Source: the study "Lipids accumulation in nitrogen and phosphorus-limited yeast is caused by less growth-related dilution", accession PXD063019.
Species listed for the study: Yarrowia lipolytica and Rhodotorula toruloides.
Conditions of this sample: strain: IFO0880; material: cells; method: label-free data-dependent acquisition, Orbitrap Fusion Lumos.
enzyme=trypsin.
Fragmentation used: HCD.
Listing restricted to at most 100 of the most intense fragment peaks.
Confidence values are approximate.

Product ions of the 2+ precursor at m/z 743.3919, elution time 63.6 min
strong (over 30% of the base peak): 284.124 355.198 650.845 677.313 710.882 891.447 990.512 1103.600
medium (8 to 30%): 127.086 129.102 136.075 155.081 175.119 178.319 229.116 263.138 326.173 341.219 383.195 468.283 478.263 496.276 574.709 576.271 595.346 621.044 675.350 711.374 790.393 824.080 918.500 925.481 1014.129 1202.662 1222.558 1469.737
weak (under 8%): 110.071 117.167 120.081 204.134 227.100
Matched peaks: 204.134 is y2, 576.271 is y5, 677.313 is y6, 790.393 is y7, 891.447 is y8, 990.512 is y9, 1103.600 is y10, 1202.662 is y11, 155.081 is b2, 284.124 is b3, 383.195 is b4, 496.276 is b5, 595.346 is b6, 129.102 is y1-18, 478.263 is b5-18, 127.086 is a2, 355.198 is a4, 468.283 is a5, 229.116 is internal-EV, 326.173 is internal-PEV
Assignment: GPEVLVTLTQDEGK
Est. probability: 99%
Modifications: none; Formula: C64H108N16O24; Precursor mass error: -2.0 ppm; Intensity explained: 67%; Bond coverage: 9 of 13; Measured neutral mass: 1484.769 Da; Stretches of unproven order: G1-P2, Q10-E12, G13-K14